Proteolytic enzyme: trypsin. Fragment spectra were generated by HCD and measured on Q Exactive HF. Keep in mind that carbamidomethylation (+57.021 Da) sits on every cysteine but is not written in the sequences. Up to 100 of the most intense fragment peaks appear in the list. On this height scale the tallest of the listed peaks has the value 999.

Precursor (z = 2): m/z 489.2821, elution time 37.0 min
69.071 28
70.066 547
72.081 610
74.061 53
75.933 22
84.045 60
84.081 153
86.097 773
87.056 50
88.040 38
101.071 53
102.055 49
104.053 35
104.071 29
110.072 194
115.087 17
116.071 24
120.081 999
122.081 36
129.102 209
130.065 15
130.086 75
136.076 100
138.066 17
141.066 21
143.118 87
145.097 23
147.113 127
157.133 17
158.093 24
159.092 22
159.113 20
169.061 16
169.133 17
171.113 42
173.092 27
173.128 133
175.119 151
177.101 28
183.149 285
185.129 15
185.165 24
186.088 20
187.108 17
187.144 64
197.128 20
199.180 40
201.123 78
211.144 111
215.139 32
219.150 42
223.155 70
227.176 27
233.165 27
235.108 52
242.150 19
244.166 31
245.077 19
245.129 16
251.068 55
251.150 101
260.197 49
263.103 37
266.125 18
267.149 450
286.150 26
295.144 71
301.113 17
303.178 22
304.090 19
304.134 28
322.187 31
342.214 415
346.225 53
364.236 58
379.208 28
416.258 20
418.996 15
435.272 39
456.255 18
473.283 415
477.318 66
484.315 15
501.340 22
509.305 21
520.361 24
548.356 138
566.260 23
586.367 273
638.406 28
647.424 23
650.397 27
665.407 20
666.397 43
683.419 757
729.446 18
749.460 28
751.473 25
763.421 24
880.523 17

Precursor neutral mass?
976.550 Da, where the mass equals 2 times (m/z − 1.00728).

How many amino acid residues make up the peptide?
The peptide is 8 residues long.

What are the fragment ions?
70.066 -> immonium P, 84.045 -> immonium Q-NH3, 86.097 -> immonium L/I, 101.071 -> immonium Q, 120.081 -> immonium F, 143.118 -> int LG-CO, 158.093 -> y1-NH3+, 171.113 -> int LG, 175.119 -> y1+, 183.149 -> int PL-CO, 211.144 -> int PL, 242.150 -> int LQ, 245.129 -> int FP, 267.149 -> a2+, 286.150 -> y2-NH3+, 295.144 -> b2+, 303.178 -> y2+, 342.214 -> y6++, 416.258 -> y3+, 456.255 -> y4-NH3+, 473.283 -> y4+, 509.305 -> int PLGLQ, 586.367 -> y5+, 666.397 -> y6-NH3+, 683.419 -> y6+

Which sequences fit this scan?
* FFPLGLQR (confident, 99%)
Further peaks fit a co-eluting peptide: HILLAVANDEELHQLLK (4+, m/z 489.78): 147.113 -> y1+, 251.150 -> b2+, 260.197 -> y2+, 364.236 -> b3+, 477.318 -> b4+, 501.340 -> y4+, 548.356 -> b5+, 647.424 -> b6+, 880.523 -> y7+